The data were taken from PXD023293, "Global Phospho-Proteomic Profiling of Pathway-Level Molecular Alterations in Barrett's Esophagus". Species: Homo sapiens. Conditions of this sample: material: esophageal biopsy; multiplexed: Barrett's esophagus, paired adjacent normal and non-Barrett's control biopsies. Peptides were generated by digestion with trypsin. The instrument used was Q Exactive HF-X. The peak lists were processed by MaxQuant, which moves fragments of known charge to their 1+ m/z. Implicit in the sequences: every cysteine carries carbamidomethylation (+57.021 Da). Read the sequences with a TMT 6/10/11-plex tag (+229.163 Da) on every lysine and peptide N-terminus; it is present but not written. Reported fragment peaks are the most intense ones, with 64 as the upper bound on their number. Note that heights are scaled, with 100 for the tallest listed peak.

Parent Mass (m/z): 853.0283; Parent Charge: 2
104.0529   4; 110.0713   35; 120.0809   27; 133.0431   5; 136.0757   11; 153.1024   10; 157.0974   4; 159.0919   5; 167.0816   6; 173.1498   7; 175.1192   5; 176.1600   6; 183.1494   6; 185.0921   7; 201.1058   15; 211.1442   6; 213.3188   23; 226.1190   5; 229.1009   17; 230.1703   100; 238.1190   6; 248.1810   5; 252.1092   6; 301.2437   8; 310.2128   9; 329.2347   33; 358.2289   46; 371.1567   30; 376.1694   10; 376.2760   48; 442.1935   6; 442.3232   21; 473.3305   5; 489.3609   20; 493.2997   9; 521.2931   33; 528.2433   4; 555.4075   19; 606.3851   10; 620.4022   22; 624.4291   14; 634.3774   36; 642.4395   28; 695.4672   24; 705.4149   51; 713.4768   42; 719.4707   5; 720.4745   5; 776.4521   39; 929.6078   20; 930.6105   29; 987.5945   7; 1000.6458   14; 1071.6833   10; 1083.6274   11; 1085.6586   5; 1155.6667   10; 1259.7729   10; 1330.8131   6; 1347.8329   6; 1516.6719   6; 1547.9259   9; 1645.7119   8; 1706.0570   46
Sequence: QYLAAPLVMLK (prob. 99%)
Protein's organism: Homo sapiens
Neutral mass: 1704.042 Da
Order taken from the database: P6-L7
Identified fragments:
M immonium: 104.0529
Y immonium: 136.0757
tag ion: 230.1703
internal PLV: 310.2128
b(1): 358.2289
y(1): 376.2760
y(2): 489.3609
a(2): 493.2997
b(2): 521.2931
a(3): 606.3851
y(3): 620.4022
b(3): 634.3774
b(4): 705.4149
y(4): 719.4707
b(5): 776.4521
y(6): 929.6078
y(7): 1000.6458
y(8): 1071.6833
b(8): 1085.6586
y(10)-NH3: 1330.8131
y(10): 1347.8329